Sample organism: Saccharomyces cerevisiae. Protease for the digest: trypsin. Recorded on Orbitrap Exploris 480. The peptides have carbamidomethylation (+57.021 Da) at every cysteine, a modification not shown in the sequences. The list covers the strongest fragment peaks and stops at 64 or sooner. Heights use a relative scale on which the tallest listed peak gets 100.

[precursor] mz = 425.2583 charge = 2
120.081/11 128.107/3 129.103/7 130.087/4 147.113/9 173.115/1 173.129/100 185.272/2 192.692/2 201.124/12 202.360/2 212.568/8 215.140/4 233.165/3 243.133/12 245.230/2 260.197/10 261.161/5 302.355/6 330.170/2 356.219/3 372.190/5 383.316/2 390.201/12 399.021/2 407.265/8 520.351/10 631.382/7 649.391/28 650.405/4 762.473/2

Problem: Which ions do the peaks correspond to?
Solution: 147.11 is y1; 260.20 is y2; 407.27 is y3; 520.35 is y4; 649.39 is y5; 762.47 is y6; 201.12 is b2; 330.17 is b3; 129.10 is y1-H2O; 130.09 is y1-NH3; 631.38 is y5-H2O; 173.13 is a2; 215.14 is internal LE-CO; 233.17 is internal LF-CO; 243.13 is internal LE; 261.16 is internal LF; 356.22 is internal LEL; 372.19 is internal ELF-H2O; 390.20 is internal ELF; 120.08 is immonium F

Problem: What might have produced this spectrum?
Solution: SLELFIK
Match confidence: 0.99

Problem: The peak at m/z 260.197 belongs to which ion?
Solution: m/z 260.197 is labelled y2, which refers to the last 2 residues (IK), charge 1+.

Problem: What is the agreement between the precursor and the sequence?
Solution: The calculated m/z comes out at 425.2577, for an error of +1.5 ppm.